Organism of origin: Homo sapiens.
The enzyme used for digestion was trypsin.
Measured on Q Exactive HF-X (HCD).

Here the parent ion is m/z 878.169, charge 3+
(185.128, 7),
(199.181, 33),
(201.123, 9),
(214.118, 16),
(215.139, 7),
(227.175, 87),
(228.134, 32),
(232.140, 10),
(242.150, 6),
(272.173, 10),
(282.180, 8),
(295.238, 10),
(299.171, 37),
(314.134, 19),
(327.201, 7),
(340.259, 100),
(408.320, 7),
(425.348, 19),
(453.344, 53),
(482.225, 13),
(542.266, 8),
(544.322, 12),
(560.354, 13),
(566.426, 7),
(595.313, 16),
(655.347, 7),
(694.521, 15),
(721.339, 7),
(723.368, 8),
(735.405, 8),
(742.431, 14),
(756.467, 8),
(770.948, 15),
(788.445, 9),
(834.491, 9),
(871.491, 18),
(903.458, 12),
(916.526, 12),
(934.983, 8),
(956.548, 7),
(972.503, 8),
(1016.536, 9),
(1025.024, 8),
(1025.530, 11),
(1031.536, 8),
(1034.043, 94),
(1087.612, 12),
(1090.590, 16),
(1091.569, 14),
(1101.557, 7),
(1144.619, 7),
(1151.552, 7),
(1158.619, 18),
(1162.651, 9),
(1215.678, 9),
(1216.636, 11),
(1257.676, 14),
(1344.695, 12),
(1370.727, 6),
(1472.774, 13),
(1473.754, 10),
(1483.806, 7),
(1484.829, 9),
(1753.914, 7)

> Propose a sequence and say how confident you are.
- LLLLIPTDPAIQEALDQLDSLGRK [0.99]

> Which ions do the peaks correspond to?
185.128 = int(AI), 199.181 = a(2), 201.123 = int(SL), 227.175 = b(2), 242.150 = int(IQ), 282.180 = int(PAI), 314.134 = int(PTD), 340.259 = b(3), 425.348 = a(4), 453.344 = b(4), 482.225 = int(PTDPA), 560.354 = y(5), 566.426 = b(5), 595.313 = int(PTDPAI), 916.526 = y(8), 934.983 = y(17)^2+, 1025.024 = y(19)-H2O^2+, 1025.530 = y(19)-NH3^2+, 1031.536 = y(9), 1034.043 = y(19)^2+, 1090.590 = y(20)^2+, 1144.619 = y(10), 1215.678 = y(11), 1344.695 = y(12), 1472.774 = y(13), 1753.914 = y(16)

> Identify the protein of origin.
Ubiquitin carboxyl-terminal hydrolase 24 (USP24, Q9UPU5), residues 1104 to 1127.

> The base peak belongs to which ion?
Identity of m/z 340.259: b(3) - the first 3 residues (LLL), charge 1+.

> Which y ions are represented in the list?
y5, y8, y9, y10, y11, y12, y13, y16, y17, y19 and y20.

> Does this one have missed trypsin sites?
1 (after R23).